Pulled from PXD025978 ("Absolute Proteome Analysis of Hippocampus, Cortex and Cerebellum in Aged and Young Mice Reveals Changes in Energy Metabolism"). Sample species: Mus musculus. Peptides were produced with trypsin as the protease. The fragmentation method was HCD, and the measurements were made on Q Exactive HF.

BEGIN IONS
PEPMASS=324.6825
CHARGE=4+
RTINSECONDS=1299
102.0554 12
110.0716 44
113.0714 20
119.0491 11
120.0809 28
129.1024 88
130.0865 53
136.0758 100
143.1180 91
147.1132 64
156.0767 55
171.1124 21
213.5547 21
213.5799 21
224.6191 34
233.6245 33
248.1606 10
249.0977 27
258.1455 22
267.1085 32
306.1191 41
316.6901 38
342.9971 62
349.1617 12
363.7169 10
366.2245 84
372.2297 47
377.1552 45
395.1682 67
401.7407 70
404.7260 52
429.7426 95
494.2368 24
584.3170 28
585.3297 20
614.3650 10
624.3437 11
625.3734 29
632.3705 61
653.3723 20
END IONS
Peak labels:
147.1132	y_1
248.1606	y_2
632.3705	y_5
316.6901	y_5^2+
366.2245	y_6^2+
401.7407	y_7^2+
267.1085	b_2
395.1682	b_4
494.2368	b_5
129.1024	y_1-H2O
130.0865	y_1-NH3
614.3650	y_5-H2O
249.0977	b_2-H2O
306.1191	b_3-H2O
377.1552	b_4-H2O
102.0554	a_1
143.1180	int AV-CO
171.1124	int AV
110.0716	imm. H
Ranked matches:
  EHGAVAVERVTK - 99%
Chemical formula: C55H94N18O18; Calculated monoisotopic mass: 1294.6993 Da; Error: +1.2 ppm; Backbone bonds with an ion: 7 of 11; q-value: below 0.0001; From protein: NSFL1 cofactor p47 (Nsfl1c, Q9CZ44); Position in protein: 128-139; Measured neutral mass: 1294.701 Da; Order not fixed by the main ion series: E1-H2, G3-A4, E8-V10